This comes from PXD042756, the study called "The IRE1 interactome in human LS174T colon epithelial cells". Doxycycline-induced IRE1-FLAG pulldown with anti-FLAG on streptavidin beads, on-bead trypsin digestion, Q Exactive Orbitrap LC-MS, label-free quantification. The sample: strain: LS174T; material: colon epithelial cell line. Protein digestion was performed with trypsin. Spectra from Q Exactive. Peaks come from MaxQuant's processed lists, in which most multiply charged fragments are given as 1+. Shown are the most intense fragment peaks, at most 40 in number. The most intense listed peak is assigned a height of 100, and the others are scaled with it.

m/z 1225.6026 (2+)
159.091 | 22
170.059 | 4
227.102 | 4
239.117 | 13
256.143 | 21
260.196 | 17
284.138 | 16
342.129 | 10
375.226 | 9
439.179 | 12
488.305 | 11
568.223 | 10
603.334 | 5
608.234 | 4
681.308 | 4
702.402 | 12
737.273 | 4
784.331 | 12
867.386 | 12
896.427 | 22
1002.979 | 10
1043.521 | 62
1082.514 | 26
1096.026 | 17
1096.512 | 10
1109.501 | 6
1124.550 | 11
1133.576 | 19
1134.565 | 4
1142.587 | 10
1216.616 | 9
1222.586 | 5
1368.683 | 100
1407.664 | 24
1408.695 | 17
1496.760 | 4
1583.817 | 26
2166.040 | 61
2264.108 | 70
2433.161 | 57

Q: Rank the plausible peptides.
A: WPPEDEISKPEVPEDVDLDLK
Estimated probability: 0.99
Could also be: none in contention

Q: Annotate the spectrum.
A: 1368.683 y12+; 2264.108 y20+; 1043.521 y9+; 1583.817 y14+; 1082.514 b9+; 1407.664 b12+; 159.091 immonium W; 256.143 a2+; 260.196 y2+; 284.138 b2+; 702.402 y6+; 439.179 internal PPED; 867.386 b7+; 488.305 y4+; 1142.587 y10+; 568.223 internal PPEDE; 342.129 internal PED; 375.226 y3+; 603.334 y5+; 227.102 internal PE; 1496.760 y13+; 681.308 internal PPEDEI